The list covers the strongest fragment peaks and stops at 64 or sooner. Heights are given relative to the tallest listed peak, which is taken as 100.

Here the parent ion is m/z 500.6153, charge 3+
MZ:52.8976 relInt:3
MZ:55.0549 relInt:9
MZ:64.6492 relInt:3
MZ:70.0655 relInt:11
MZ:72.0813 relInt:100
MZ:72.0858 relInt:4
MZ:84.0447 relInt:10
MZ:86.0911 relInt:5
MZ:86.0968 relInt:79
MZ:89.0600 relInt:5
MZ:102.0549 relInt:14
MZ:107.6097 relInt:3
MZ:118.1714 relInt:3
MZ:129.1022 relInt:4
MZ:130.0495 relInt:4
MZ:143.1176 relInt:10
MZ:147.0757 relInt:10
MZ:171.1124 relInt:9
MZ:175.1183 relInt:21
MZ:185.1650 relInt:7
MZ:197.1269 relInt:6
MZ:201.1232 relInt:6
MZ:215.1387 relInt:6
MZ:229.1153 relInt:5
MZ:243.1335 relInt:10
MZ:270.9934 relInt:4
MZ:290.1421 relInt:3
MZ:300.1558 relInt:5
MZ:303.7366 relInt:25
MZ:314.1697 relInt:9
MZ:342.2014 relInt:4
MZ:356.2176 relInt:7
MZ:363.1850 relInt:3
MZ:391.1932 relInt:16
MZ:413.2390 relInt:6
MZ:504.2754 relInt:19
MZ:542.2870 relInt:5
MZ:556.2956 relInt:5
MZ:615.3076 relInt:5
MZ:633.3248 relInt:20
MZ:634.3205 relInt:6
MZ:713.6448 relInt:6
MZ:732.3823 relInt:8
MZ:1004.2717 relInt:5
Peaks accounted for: 72.0813 = imm. V, 84.0447 = imm. E-H2O, 86.0968 = imm. L/I, 102.0549 = imm. E, 143.1176 = a2, 171.1124 = b2, 175.1183 = y1, 197.1269 = int. LT-H2O, 215.1387 = int. LT, 243.1335 = int. EL, 290.1421 = y2, 300.1558 = b3, 314.1697 = int. AEL, 342.2014 = int. ELV, 356.2176 = int. ELL, 391.1932 = y3, 413.2390 = b4, 504.2754 = y4, 615.3076 = y5-H2O, 633.3248 = y5, 732.3823 = y6
Rank 1: VAELLELVELTDR
Est. probability: 99%
Modified residues: none
Elemental formula: C66H114N16O23
Mass error: -0.1 ppm
Explained intensity: 72%
Bond coverage: 9 of 12
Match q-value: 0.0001
Neutral mass: 1498.824 Da
Order taken from the database: V1-A2, L5-L7

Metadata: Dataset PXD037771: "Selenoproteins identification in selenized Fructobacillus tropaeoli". Taxon: Fructobacillus tropaeoli. Sample details: strain: CRL 2034; material: cell-free extract; medium: MRSf; time: 24 h growth; extract: size-exclusion chromatography selenium peak fraction, trypsin digest. Enzymatic digestion was performed using trypsin. Spectra were acquired by HCD fragmentation; the instrument was Q Exactive HF.